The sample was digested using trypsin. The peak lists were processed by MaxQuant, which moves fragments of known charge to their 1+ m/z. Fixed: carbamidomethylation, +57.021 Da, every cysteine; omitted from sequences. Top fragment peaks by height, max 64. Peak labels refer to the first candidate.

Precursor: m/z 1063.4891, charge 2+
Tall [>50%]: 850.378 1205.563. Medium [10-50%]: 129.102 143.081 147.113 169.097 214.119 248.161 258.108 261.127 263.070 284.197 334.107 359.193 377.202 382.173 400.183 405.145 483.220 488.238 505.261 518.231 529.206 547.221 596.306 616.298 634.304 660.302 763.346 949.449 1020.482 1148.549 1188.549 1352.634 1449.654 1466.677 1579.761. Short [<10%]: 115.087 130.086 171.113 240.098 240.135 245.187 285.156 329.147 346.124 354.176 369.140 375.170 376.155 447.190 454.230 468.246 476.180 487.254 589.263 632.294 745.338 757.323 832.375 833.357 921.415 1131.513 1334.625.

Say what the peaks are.
y1 +K	147.113
y2 +T	248.161
y3 +E	377.202
y4 +Q	505.261
y5 +E	634.304
y6 +E	763.346
y7 +S	850.378
y8 +V	949.449
y9 +A	1020.482
y10 +Q	1148.549
y11 +G	1205.563
y12 +F	1352.634
y13 +N	1466.677
y14 +L	1579.761
b2 +AA	143.081
b3 +A	214.119
b4 +A	285.156
b5 +D	400.183
b6 +M(ox)	547.221
b7 +L	660.302
b9 +NF	921.415
y1-18	129.102
y1-17	130.086
y3-18	359.193
y4-18	487.254
y4-17	488.238
y5-18	616.298
y6-18	745.338
y7-18	832.375
y7-17	833.357
y10-17	1131.513
y11-17	1188.549
y12-18	1334.625
y13-17	1449.654
b5-18	382.173
b6-64	483.220
b6-18	529.206
b7-64	596.306
b8-17	757.323
a2	115.087
int(AV)	171.113
int(EQ-18)	240.098
int(EQ)	258.108
int(M(ox)L)	261.127
int(DM(ox))	263.070
int(AAAD)	329.147
int(ADM(ox))	334.107
int(SEE)	346.124
int(M(ox)LN)	375.170
int(DM(ox)L)	376.155
int(AADM(ox))	405.145
int(ADM(ox)L)	447.190

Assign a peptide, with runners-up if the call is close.
AAAADM(ox)LNFGQAVSEEQETK
P(correct): 99%
Lower-ranked matches: none in contention

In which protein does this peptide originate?
SFRICE_009976 (SFRICE_009976, A0A2H1V950, Spodoptera frugiperda), residues 534 to 553 (not unique: other genes encoding it, 2).

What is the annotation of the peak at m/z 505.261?
The m/z 505.261 peak is y4, meaning the last 4 residues (QETK), charge 1+.